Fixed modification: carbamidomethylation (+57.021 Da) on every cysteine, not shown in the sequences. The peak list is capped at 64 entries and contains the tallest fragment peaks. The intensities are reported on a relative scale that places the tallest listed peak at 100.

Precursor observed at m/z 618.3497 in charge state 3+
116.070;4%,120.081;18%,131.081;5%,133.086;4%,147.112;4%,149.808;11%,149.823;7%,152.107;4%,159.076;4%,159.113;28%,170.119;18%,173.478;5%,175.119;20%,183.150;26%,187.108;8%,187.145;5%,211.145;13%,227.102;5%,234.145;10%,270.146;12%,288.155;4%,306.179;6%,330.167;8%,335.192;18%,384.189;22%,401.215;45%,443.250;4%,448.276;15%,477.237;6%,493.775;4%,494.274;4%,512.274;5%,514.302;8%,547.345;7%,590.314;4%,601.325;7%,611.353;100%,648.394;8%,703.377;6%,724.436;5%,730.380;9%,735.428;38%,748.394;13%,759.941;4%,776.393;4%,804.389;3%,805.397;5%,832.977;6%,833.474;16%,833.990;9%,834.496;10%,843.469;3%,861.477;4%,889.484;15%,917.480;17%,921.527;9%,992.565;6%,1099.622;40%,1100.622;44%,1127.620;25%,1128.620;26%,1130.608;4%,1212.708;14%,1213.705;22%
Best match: ASLDK(hib)FLASVSTVLTSK (prob. 45%); else ASLDK(hib)FIASVSTVLTSK (prob. 45%)
The sequence fits with Ile and with Leu.
Annotation, taking the likeliest candidate: 147.112 = y1 | 234.145 = y2 | 335.192 = y3 | 448.276 = y4 | 547.345 = y5 | 648.394 = y6 | 735.428 = y7 | 834.496 = y8 | 921.527 = y9 | 992.565 = y10 | 159.076 = b2 | 601.325 = b5 | 748.394 = b6 | 861.477 = b7 | 703.377 = b13++ | 730.380 = b6-H2O | 843.469 = b7-H2O | 131.081 = a2 | 833.474 = a7 | 270.146 = int(VST-H2O) | 288.155 = int(VST) | 443.250 = int(LDK(hib)) | 477.237 = int(DK(hib)F) | 120.081 = F immonium

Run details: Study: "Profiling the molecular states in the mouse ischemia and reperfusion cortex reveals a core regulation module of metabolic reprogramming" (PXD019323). Species of origin: Mus musculus. The study examines how lactate accumulating during the ischemia stage of ischemic stroke affects brain injury through protein lysine lactylation. Label-free proteome and lactylproteome profiling compared mouse ischemic cortex from sham mice, mice after 6 h ischemia, and mice after 1.5 h ischemia plus 24 h reperfusion, with three replicates per group. Cleavage enzyme: trypsin. Fragmentation was carried out by HCD, with Q Exactive Plus as the instrument.